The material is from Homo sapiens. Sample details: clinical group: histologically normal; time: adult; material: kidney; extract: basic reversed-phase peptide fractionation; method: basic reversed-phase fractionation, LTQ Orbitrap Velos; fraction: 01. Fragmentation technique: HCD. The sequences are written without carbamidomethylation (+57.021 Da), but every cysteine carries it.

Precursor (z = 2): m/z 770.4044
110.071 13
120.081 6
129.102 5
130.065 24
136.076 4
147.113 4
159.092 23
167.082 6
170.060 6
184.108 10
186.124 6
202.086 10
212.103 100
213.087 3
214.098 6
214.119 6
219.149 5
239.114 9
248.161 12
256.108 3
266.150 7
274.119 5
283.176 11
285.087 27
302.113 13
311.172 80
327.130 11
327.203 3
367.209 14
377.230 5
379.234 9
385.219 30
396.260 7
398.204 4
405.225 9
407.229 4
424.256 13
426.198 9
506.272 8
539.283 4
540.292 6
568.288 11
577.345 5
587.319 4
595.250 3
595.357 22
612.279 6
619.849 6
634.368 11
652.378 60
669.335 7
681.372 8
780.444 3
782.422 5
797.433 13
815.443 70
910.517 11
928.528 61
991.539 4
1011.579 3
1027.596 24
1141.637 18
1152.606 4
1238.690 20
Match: WDPNVLYGPLHTK (0.99)
Modifications: none | Precursor mass error: +3.9 ppm | Source protein: Alpha-aminoadipic semialdehyde dehydrogenase (ALDH7A1, P49419) | Location: 363-375 | Taxon: Homo sapiens | Observed mass: 1538.794 Da
Peaks accounted for: 110.071 = H immonium, 129.102 = y1-H2O, 136.076 = Y immonium, 147.113 = y1, 159.092 = W immonium, 184.108 = PN-CO internal, 186.124 = NV-CO internal, 212.103 = PN internal, 213.087 = DP internal, 214.119 = NV internal, 239.114 = HT internal, 248.161 = y2, 274.119 = a2, 302.113 = b2, 311.172 = PNV internal, 327.130 = DPN internal, 327.203 = NVL internal, 367.209 = y3-H2O, 385.219 = y3, 405.225 = GPLH internal, 424.256 = PNVL internal, 426.198 = DPNV internal, 577.345 = y5-H2O, 587.319 = PNVLY internal, 595.250 = b5-NH3, 595.357 = y5, 612.279 = b5, 619.849 = y11²⁺, 634.368 = y6-H2O, 652.378 = y6, 797.433 = y7-H2O, 815.443 = y7, 910.517 = y8-H2O, 928.528 = y8, 1027.596 = y9, 1141.637 = y10, 1238.690 = y11